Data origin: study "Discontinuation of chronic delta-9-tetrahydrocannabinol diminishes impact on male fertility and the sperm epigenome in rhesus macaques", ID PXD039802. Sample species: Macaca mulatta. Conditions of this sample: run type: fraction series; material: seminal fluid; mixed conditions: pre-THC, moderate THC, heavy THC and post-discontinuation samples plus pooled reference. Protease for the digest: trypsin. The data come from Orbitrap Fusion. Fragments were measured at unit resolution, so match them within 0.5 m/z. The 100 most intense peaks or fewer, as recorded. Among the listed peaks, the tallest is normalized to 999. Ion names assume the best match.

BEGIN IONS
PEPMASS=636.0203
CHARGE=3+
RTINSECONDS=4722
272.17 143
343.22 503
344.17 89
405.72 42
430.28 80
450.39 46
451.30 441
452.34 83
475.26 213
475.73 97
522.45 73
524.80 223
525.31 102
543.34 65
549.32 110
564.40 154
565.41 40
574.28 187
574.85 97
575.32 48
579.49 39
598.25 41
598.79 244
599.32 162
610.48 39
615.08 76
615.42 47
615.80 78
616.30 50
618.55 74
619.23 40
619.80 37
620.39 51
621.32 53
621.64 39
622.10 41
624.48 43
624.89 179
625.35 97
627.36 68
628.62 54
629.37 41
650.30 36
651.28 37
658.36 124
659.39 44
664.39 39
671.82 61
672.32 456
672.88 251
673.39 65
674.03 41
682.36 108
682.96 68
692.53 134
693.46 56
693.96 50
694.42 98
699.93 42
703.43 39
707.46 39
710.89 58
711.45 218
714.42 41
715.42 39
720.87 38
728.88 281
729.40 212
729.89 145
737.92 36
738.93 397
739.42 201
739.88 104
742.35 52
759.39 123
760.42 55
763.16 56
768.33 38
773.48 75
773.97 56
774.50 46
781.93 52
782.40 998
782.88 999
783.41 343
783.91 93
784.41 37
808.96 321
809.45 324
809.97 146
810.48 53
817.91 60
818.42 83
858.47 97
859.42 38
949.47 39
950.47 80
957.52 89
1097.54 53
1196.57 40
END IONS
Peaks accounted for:
272.17,y2 +PR
343.22,y3 +A
430.28,y4 +S
543.34,y5 +L
658.36,y6 +D
759.39,y7 +T
858.47,y8 +V
957.52,y9 +V
692.53,y14²⁺
651.28,b4
949.47,b7 +AQV
524.80,b8²⁺ +V
574.28,b9²⁺ +V
624.89,b10²⁺ +T
682.36,b11²⁺ +D
738.93,b12²⁺ +L
782.88,b13²⁺ +S
818.42,b14²⁺ +A
808.96,b14-H2O²⁺
694.42,a5
659.39,y6 iso1
760.42,y7 iso1
859.42,y8 iso1
Peptide: (+304.21)-AM(+15.99)GAAQVVVTDLSAPR (0.90)
Formula: C75[13C]7H141N21[15N]2O26S | Matched intensity: 34% | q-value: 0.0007 | Protein match: Sorbitol dehydrogenase (SORD, F6XVN0) | Location: 194-209 | Taxon: Macaca mulatta | Stretches of unproven order: A1-M2, G3-A4, A5-V7, P15-R16